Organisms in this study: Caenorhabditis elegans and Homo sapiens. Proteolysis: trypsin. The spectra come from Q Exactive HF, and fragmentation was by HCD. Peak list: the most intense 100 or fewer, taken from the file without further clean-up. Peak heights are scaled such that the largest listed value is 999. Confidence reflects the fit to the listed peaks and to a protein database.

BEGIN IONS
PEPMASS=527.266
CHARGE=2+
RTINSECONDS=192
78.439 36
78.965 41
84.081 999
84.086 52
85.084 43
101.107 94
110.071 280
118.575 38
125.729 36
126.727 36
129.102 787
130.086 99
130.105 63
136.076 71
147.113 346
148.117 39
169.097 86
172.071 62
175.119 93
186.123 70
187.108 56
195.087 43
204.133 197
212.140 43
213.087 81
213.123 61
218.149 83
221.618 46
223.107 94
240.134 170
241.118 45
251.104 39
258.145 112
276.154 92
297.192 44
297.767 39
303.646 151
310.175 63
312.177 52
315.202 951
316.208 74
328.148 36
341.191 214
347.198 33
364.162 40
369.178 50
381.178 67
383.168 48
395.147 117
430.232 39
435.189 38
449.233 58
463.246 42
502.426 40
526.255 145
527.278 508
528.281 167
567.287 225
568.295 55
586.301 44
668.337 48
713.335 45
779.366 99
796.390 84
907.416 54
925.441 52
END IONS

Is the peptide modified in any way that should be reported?
No, nothing to report.

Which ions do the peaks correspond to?
147.113 y1 +K, 204.133 y2 +G, 341.191 y3 +H, 567.287 y5 +PE, 668.337 y6 +T, 796.390 y7 +Q, 925.441 y8 +E, 258.145 b2 +KE, 713.335 b6, 907.416 b8 +HG, 129.102 y1-18, 130.086 y1-17, 186.123 y2-18, 187.108 y2-17, 779.366 y7-17, 240.134 b2-18, 241.118 b2-17, 369.178 b3-17, 101.107 a1, 328.148 TPE internal, 364.162 PEH internal, 84.081 Imm-K-17, 110.071 Imm-H, 85.084 Imm-K-17+i, 130.105 y1-18+i, 148.117 y1+i, 568.295 y5+i

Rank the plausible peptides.
KEQTPEHGK [0.99]

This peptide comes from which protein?
Ribosomal L1 domain-containing protein 1 (RSL1D1, O76021, Homo sapiens), residues 337 to 345.

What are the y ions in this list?
y1, y2, y3, y5, y6, y7 and y8.